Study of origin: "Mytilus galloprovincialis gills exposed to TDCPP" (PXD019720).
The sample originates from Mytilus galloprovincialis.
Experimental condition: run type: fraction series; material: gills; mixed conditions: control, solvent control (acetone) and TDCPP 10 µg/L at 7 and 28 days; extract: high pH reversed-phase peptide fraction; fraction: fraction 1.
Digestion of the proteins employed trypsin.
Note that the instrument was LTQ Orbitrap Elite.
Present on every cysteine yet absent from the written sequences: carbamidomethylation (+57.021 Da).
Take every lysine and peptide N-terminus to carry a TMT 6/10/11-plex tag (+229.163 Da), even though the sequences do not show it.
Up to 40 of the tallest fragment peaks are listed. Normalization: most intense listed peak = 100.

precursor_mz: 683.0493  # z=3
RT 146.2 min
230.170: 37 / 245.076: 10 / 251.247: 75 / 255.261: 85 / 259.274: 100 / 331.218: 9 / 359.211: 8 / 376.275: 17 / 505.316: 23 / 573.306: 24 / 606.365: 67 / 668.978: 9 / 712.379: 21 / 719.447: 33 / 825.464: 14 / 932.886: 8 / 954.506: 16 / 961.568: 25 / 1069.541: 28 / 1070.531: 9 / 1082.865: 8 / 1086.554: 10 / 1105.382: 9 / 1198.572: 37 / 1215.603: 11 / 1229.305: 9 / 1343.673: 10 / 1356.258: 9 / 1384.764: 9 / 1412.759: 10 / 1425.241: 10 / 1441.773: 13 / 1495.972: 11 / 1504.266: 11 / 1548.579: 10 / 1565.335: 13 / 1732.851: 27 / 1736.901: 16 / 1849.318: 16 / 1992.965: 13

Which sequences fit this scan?
EVDRLEDELLTEK 99%

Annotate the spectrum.
376.275 y1+
505.316 y2+
606.365 y3+
719.447 y4+
961.568 y6+
359.211 b1+
573.306 b3+
1086.554 b7+
1215.603 b8+
1441.773 b10+
712.379 b4-NH3+
825.464 b5-NH3+
954.506 b6-NH3+
1069.541 b7-NH3+
1198.572 b8-NH3+
331.218 a1+
245.076 ED internal
230.170 intact tag

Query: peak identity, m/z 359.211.
That's b1+ at m/z 359.211, in other words the first residue (E), charge 1+.